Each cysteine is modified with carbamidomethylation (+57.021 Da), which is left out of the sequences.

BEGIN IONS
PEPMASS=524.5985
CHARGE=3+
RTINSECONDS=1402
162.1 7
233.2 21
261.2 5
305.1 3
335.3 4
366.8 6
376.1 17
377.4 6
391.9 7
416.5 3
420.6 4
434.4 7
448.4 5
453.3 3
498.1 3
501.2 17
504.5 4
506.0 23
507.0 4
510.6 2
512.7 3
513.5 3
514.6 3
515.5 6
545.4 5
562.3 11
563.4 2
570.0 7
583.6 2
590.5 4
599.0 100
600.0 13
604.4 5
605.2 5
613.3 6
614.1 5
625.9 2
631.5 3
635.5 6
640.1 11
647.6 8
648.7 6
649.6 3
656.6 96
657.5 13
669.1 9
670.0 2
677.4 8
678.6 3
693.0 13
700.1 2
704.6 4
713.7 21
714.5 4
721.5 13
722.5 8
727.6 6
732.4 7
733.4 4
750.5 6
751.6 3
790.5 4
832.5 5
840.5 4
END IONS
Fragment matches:
562.3	y5
677.4	y6
790.5	y7
599.0	y10++
656.6	y11++
261.2	b2
376.1	b3
669.1	b5
506.0	b8++
713.7	b12++
647.6	y11-H2O++
640.1	b11-H2O++
233.2	a2
563.4	y5 isotope
670.0	b5 isotope
678.6	y6 isotope
Shortlist:
* [+26.0157]-AYDHRILDQSAEK, 0.85
* other, 0.15
Mods: an acetaldehyde adduct on the N-terminus | Bonds covered: 7 of 12 | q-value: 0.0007 | Protein: Small ribosomal subunit protein uS10 (rpsJ, P21471) | Observed mass: 1570.774 Da | Order not fixed by the main ion series: A1-Y2, H4-R5, Q9-E12

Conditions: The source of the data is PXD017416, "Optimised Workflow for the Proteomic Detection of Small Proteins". Organism: Bacillus subtilis subsp. subtilis str. 168. Conditions of this sample: strain: 168 trp+; material: cells (intracellular proteins); extract: Lys-C digest; method: LTQ Orbitrap Elite, CID. Fragmentation was carried out by CID. Fragment m/z values are accurate only to about 0.5.